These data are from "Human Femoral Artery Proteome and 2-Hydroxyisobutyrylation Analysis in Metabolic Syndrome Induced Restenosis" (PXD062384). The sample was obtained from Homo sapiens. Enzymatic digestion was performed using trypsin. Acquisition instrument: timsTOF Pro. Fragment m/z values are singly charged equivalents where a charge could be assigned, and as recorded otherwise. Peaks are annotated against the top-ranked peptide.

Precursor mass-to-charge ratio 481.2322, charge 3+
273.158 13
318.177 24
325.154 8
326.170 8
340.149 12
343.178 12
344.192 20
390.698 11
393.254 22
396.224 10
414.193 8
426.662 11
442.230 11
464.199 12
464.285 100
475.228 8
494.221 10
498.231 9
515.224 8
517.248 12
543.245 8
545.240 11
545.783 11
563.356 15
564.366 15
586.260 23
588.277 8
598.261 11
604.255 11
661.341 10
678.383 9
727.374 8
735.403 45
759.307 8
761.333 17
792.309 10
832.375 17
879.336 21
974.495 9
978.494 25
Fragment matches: y3 (393.254), y4 (464.285), y5 (563.356), y6 (678.383), y7 (735.403), y10 (978.494), b3 (464.199), b8 (879.336), precursor-H2O^3+ (475.228)
Proposed sequence: C(+119.00)LKDGAGDVAFVK (0.80)
Neutral mass: 1440.675 Da